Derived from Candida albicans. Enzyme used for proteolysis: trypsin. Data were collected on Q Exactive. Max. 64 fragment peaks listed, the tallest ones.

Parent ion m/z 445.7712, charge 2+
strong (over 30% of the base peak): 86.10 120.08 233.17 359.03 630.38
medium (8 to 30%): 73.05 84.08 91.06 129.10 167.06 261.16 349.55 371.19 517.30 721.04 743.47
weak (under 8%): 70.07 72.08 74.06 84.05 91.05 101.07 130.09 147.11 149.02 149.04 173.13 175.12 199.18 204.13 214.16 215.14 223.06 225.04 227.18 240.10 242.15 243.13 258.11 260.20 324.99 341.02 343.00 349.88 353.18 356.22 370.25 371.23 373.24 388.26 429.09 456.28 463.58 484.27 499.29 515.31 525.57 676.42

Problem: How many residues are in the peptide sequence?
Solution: Peptide length = 7 residues.

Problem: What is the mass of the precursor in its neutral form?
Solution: The neutral mass is 889.528 Da, from (m/z − 1.00728) × 2.

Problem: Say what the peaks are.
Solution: 84.05 [imm. E-H2O]; 84.08 [imm. K-NH3]; 86.10 [imm. L/I]; 101.07 [imm. Q]; 120.08 [imm. F]; 129.10 [y1-H2O]; 130.09 [y1-NH3]; 147.11 [y1]; 199.18 [internal-LI-CO]; 214.16 [internal-QL-CO]; 215.14 [internal-IE-CO]; 227.18 [internal-LI]; 233.17 [a2]; 240.10 [internal-EQ-H2O]; 242.15 [internal-QL]; 243.13 [internal-IE]; 258.11 [internal-EQ]; 260.20 [y2]; 261.16 [b2]; 353.18 [internal-IEQ-H2O]; 356.22 [internal-LIE]; 370.25 [y3-H2O]; 371.19 [internal-IEQ]; 371.23 [y3-NH3]; 388.26 [y3]; 484.27 [internal-LIEQ]; 499.29 [y4-H2O]; 517.30 [y4]; 630.38 [y5]; 743.47 [y6]

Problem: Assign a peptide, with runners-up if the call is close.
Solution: FLIEQLK
Estimated probability: 0.99
Next best: none

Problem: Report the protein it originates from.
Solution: Large ribosomal subunit protein mL67 (MHR1, Q5A2A2), residues 14 to 20.

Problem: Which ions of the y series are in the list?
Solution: y1, y2, y3, y4, y5 and y6.

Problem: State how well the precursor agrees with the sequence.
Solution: The m/z should be 445.7709 in theory, so the error is +0.6 ppm.

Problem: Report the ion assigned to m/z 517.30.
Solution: The peak at m/z 517.30 comes from y4, that is, the last 4 residues (EQLK), charge 1+.